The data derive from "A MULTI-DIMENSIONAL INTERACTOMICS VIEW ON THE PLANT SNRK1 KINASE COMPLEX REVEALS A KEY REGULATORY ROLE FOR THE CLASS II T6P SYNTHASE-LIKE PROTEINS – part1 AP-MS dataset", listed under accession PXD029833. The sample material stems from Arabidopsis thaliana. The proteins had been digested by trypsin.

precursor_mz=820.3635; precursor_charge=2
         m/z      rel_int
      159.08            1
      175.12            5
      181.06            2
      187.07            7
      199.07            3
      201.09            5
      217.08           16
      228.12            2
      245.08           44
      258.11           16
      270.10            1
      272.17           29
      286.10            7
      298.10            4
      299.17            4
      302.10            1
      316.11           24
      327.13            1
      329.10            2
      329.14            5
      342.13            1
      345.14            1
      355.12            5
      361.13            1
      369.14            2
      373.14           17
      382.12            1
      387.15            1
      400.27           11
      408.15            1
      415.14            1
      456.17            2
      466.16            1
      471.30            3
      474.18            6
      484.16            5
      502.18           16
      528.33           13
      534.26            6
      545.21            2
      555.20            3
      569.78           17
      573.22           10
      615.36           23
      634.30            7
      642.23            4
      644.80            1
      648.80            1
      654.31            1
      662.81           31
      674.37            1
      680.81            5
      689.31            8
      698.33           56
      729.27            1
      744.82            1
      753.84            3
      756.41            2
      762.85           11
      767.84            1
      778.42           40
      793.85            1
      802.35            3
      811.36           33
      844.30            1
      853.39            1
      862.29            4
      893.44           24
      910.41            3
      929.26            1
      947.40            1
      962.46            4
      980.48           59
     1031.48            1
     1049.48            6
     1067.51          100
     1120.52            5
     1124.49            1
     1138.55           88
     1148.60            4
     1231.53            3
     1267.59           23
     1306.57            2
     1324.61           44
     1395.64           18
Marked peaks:
* 175.12 = y1
* 272.17 = y2
* 400.27 = y3
* 471.30 = y4
* 528.33 = y5
* 615.36 = y6
* 778.42 = y7
* 893.44 = y8
* 980.48 = y9
* 1067.51 = y10
* 534.26 = y10++
* 1138.55 = y11
* 569.78 = y11++
* 1267.59 = y12
* 634.30 = y12++
* 1324.61 = y13
* 662.81 = y13++
* 1395.64 = y14
* 698.33 = y14++
* 762.85 = y15++
* 245.08 = b2
* 316.11 = b3
* 373.14 = b4
* 502.18 = b5
* 573.22 = b6
* 962.46 = y9-H2O
* 753.84 = y15-H2O++
* 298.10 = b3-H2O
* 355.12 = b4-H2O
* 484.16 = b5-H2O
* 555.20 = b6-H2O
* 642.23 = b7-H2O
* 729.27 = b8-H2O
* 844.30 = b9-H2O
* 217.08 = a2
* 345.14 = a4
* 811.36 = p-H2O++
* 159.08 = int. AS
* 187.07 = int. GE
* 201.09 = int. EA
* 258.11 = int. EAG
* 329.14 = int. AGEA
* 361.13 = int. ASSD
* 387.15 = int. EAGE
Peptide: DEAGEASSDYSGAKPR (99%)
Modifications: none
Calculated mass: 1638.7122 Da
Error: +0.2 ppm
Matched intensity: 89%
Bonds covered: 15 of 15
Protein: (thale cress) hypothetical protein (AT9943_LOCUS15160, A0A7G2EYF9)
Residues: 326-341
Neutral mass: 1638.712 Da
Stretches of unproven order: none